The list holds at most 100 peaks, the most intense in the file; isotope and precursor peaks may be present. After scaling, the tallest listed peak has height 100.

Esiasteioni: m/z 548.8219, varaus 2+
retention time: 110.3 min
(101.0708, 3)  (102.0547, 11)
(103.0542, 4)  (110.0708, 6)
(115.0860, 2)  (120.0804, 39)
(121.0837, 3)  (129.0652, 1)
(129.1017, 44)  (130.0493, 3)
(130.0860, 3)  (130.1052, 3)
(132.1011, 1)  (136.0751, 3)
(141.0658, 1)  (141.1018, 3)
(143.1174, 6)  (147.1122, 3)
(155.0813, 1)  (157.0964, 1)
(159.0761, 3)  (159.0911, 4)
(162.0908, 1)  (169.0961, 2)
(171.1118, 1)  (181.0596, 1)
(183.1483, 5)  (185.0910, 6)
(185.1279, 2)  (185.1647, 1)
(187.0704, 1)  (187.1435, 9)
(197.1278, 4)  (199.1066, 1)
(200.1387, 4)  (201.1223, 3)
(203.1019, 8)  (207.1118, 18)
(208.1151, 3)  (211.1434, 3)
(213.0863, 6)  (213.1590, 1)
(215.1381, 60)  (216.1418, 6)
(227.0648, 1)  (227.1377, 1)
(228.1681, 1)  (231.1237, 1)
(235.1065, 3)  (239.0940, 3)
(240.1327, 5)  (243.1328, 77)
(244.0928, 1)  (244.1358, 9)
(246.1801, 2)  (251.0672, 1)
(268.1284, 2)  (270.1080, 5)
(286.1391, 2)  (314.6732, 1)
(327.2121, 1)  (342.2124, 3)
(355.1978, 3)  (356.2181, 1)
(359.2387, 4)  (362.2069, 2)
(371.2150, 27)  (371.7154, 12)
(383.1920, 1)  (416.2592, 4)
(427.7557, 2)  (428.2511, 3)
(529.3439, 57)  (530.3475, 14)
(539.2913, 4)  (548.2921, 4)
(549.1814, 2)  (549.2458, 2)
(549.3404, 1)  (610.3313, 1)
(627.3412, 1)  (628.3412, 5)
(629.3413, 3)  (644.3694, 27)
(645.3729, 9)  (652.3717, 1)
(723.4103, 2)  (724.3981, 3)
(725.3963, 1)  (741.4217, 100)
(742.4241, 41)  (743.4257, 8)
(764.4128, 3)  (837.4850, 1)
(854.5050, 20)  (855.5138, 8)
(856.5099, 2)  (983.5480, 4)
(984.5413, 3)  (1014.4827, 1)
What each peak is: 132.1011 y1; 359.2387 y3; 529.3439 y5; 644.3694 y6; 741.4217 y7; 371.2150 y7++; 854.5050 y8; 427.7557 y8++; 983.5480 y9; 243.1328 b2; 356.2181 b3; 185.1279 y2-H2O; 342.2124 y3-NH3; 627.3412 y6-NH3; 723.4103 y7-H2O; 724.3981 y7-NH3; 362.2069 y7-H2O++; 837.4850 y8-NH3; 215.1381 a2; 143.1174 internal-GI-CO; 171.1118 internal-GI; 183.1483 internal-LP-CO; 185.0910 internal-PD-CO; 211.1434 internal-LP; 213.0863 internal-PD; 270.1080 internal-PDG; 286.1391 internal-DGI; 327.2121 internal-GIR; 383.1920 internal-LPDG; 539.2913 internal-PDGIR; 610.3313 internal-PDGIRA; 102.0547 imm. E; 216.1418 a2 isotope; 244.1358 b2 isotope; 371.7154 y7++ isotope; 530.3475 y5 isotope; 645.3729 y6 isotope; 725.3963 y7-NH3 isotope; 742.4241 y7 isotope; 743.4257 y7 2nd isotope; 855.5138 y8 isotope; 856.5099 y8 2nd isotope
Candidate peptides:
#1 LELPDGIRAL [99%]
Monoisotopic mass: 1095.6288 Da
Precursor error: +0.4 ppm
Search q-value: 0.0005
Source protein: Large ribosomal subunit protein bL9 (rplI, P37437)
Taxon: Bacillus subtilis
Observed mass: 1095.629 Da
Peptide ends: one end was not made by the enzyme
Residues whose order the peaks leave open: G6-I7, R8-A9

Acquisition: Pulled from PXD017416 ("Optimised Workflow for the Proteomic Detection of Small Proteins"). The biological source of the sample is Bacillus subtilis subsp. subtilis str. 168. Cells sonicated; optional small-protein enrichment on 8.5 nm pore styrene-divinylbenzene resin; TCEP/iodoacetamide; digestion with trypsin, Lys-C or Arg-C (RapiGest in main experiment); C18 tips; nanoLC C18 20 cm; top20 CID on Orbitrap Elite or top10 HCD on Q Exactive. Conditions of this sample: strain: 168 trp+; material: cells (intracellular proteins); extract: Lys-C digest; method: Q Exactive, HCD. Digestion of the proteins employed trypsin. The technique used to fragment the peptides was HCD.